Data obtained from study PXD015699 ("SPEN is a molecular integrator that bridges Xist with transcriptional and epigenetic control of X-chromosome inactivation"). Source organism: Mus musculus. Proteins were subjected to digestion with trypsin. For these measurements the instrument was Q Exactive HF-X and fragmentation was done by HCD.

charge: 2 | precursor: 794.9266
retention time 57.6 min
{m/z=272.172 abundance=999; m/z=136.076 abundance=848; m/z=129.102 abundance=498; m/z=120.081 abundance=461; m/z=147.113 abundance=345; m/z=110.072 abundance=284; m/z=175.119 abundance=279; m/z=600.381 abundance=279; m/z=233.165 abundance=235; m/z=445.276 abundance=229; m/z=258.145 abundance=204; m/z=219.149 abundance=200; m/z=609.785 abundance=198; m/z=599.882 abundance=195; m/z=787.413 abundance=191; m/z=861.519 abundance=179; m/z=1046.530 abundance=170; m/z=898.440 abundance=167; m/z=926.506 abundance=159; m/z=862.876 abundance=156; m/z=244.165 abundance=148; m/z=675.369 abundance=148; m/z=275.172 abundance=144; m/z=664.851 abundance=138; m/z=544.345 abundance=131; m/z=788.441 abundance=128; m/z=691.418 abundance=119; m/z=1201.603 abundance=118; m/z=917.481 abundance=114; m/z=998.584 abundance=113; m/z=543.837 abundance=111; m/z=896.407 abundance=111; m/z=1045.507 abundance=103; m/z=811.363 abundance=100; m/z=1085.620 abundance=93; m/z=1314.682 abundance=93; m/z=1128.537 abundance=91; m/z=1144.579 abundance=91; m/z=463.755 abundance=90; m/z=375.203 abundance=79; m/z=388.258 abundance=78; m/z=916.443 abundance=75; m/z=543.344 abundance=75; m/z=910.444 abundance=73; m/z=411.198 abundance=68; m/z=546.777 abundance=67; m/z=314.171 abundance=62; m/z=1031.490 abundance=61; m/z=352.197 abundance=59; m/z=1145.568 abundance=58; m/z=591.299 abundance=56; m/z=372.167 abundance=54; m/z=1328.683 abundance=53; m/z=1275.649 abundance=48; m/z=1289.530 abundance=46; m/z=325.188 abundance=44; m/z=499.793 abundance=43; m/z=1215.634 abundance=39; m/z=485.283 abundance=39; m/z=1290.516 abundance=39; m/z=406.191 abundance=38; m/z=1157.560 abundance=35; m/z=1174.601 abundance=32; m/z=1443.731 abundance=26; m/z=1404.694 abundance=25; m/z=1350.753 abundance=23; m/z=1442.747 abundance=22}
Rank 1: LFNESHGIFVGLQK, 0.99
Chemical formula: C74H113N19O20
Error: -1.4 ppm
Cleavages seen: 11 of 13
Taxon: Mus musculus
Stretches of unproven order: L1-F2, G7-I8
Assignments:
H immonium	110.072
F immonium	120.081
y1-H2O	129.102
y1	147.113
a2	233.165
y2-NH3	258.145
y2	275.172
b3	375.203
y3	388.258
y4	445.276
y9^2	499.793
y5	544.345
y12^2	664.851
y6	691.418
y8	861.519
b8	898.440
y9	998.584
b9	1045.507
y10	1085.620
b10	1144.579
b11	1201.603
b12	1314.682
y12	1328.683
b13	1442.747